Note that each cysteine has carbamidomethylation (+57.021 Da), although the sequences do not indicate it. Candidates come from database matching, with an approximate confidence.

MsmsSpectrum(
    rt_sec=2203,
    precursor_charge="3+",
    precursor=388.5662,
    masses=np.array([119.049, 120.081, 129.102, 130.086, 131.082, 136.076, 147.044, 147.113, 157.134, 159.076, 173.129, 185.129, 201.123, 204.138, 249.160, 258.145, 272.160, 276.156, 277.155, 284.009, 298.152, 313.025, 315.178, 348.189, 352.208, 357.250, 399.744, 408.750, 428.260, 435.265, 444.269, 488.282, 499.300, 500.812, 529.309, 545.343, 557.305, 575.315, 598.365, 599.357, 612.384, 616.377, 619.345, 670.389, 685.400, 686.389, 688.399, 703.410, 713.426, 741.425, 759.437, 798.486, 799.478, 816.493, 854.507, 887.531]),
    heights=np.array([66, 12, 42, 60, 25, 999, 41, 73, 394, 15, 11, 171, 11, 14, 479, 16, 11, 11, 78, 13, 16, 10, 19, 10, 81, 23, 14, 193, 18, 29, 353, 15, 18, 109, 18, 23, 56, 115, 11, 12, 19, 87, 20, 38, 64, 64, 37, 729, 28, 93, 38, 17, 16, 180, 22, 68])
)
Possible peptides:
* YLALSARLEK (99%)
Precursor error: +4.9 ppm; Intensity explained: 86%; Source protein: Speriolin-like protein (SPATC1L, Q9H0A9); Position in protein: 254-263
Matched peaks:
129.102	y1-H2O
130.086	y1-NH3
131.082	internal SA-CO
136.076	Y immonium
147.113	y1
157.134	internal LA-CO
159.076	internal SA
173.129	internal LS-CO
185.129	internal LA
201.123	internal LS
249.160	a2
258.145	y2-H2O
272.160	internal ALS
276.156	y2
277.155	b2
315.178	internal SAR
348.189	b3
352.208	y6²⁺
399.744	y7-H2O²⁺
408.750	y7²⁺
428.260	internal LSAR
435.265	y8-H2O²⁺
444.269	y8²⁺
500.812	y9²⁺
545.343	y4
598.365	y5-H2O
599.357	y5-NH3
616.377	y5
619.345	b6
685.400	y6-H2O
686.389	y6-NH3
703.410	y6
798.486	y7-H2O
816.493	y7
887.531	y8

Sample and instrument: Sample origin: Homo sapiens. The protease used was trypsin. Peptides were fragmented with HCD.